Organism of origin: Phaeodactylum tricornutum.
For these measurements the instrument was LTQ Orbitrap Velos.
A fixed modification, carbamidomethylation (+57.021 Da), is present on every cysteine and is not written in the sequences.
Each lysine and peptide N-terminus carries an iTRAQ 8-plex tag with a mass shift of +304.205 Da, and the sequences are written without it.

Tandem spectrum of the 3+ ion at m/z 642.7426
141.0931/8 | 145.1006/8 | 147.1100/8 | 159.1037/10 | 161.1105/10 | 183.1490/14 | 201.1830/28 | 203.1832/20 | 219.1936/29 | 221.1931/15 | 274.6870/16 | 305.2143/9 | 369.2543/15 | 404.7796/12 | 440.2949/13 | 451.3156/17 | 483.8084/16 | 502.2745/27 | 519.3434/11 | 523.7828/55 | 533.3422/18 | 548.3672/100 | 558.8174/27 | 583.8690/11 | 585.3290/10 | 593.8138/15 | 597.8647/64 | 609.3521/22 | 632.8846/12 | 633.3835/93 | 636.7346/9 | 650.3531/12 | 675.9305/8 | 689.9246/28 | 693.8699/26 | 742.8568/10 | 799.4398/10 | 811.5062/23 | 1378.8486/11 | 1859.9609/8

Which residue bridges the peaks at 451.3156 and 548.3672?
It works out to 97.0516, which fits proline (P) (residue mass 97.0528).

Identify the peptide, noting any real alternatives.
KAASVEALPK
Reliability: near certain, 99%
Runners-up: n/a

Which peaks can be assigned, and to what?
274.6870 = y2++, 305.2143 = whole tag, 369.2543 = b1++, 404.7796 = b2++, 440.2949 = b3++, 451.3156 = y1, 483.8084 = b4++, 533.3422 = b5++, 548.3672 = y2, 597.8647 = b6++, 633.3835 = b7++, 636.7346 = precursor-H2O+++, 689.9246 = b8++, 1378.8486 = b8

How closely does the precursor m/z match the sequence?
With a calculated m/z of 642.7432, the error comes to -0.9 ppm.

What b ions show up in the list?
b1, b2, b3, b4, b5, b6, b7 and b8.

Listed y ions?
y1 and y2.